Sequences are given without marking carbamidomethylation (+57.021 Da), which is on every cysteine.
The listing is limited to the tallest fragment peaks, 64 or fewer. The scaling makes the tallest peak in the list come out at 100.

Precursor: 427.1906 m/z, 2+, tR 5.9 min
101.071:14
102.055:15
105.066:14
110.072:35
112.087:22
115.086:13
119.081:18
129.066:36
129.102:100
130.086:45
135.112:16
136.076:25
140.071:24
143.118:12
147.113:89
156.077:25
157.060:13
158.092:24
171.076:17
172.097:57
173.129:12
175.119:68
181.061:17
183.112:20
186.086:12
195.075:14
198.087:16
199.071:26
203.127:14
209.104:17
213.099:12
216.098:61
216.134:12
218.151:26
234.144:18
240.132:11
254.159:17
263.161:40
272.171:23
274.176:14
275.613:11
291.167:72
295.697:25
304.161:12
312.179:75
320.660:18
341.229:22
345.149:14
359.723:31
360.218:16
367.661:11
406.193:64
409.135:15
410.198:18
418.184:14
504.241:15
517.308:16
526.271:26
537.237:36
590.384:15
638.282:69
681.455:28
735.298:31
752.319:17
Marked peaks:
m/z 129.102: y_1-18
m/z 130.086: y_1-17
m/z 147.113: y_1
m/z 198.087: b_2-18
m/z 199.071: b_2-17
m/z 216.098: b_2
m/z 216.134: y_2-18
m/z 234.144: y_2
m/z 291.167: y_3
m/z 367.661: y_7-18^2
m/z 406.193: y_4
m/z 418.184: p-18^2
m/z 537.237: y_5
m/z 638.282: y_6
m/z 735.298: y_7-17
m/z 752.319: y_7
Proposed sequence: TNTMN[Deamidated]GSK, probability 0.99
Monoisotopic mass: 852.3647 Da
Precursor error: +2.2 ppm
Intensity explained: 39%
Precursor neutral mass: 852.367 Da

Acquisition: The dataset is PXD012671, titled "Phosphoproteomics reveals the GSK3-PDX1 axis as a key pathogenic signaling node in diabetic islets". Species listed for the study: Homo sapiens and Mus musculus. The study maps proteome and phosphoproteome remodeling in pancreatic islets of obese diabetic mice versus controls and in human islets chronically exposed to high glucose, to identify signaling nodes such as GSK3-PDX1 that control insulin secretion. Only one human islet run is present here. Sample conditions: material: pancreatic islets. The digest was prepared with trypsin. Instrument used: Q Exactive. Fragmentation used: HCD.